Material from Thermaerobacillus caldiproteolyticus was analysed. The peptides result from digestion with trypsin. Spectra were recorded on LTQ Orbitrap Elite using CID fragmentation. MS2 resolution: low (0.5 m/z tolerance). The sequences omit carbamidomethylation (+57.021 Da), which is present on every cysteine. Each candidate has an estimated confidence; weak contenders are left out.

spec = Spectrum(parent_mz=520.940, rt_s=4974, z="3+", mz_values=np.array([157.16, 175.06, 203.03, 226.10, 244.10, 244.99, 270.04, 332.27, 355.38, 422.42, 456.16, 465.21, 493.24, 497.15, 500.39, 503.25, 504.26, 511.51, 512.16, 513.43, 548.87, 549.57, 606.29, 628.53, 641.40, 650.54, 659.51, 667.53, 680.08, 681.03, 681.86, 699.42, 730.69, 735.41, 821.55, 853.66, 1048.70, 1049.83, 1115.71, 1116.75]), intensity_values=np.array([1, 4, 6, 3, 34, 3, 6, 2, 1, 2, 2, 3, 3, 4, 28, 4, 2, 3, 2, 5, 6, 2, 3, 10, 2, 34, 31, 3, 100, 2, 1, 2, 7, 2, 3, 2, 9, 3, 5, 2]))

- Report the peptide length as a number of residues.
  14 residues.

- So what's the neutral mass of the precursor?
  Applying (m/z − 1.00728) × 3 yields 1559.798 Da.

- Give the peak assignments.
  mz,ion
175.06,a2+
203.03,b2+
244.10,y2+
456.16,y9++
465.21,b4+
513.43,y5+
548.87,y10++
606.29,y11++
650.54,b12-H2O++
659.51,b12++
680.08,y12++
730.69,y13++
821.55,b7+
853.66,y8+
1048.70,b9+
1049.83,b9+ isotope

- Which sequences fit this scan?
  #1 TTFDWGIKVPGDPK, near certain

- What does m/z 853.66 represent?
  Assignment for m/z 853.66: y8+, i.e. the last 8 residues (IKVPGDPK), charge 1+.